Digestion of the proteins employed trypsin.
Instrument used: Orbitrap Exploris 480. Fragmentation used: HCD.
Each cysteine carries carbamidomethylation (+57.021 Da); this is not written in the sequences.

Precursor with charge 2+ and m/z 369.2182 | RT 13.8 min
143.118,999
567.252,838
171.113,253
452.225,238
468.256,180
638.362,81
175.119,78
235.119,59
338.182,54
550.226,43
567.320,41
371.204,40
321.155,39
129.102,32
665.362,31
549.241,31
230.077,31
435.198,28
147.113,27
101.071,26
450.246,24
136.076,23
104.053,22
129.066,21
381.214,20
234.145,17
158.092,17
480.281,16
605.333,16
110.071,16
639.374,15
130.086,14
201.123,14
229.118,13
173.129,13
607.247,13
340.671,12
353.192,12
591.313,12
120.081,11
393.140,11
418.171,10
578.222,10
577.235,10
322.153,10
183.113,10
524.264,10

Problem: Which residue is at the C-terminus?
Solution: K (lysine).

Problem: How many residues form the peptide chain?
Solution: Number of residues: 7.

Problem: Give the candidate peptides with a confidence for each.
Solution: VAVPHSK (secure, 99%)

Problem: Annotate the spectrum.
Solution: immonium H = 110.071, y1-18 = 129.102, y1-17 = 130.086, a2 = 143.118, y1 = 147.113, b2 = 171.113, y2 = 234.145, internal-PH = 235.119, internal-PHS = 322.153, y3-18 = 353.192, y3 = 371.204, y4-18 = 450.246, y4 = 468.256, y5 = 567.320, y6 = 638.362

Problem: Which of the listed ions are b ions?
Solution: b2.

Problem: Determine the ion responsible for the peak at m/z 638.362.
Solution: m/z 638.362 = y6; the last 6 residues (AVPHSK), charge 1+.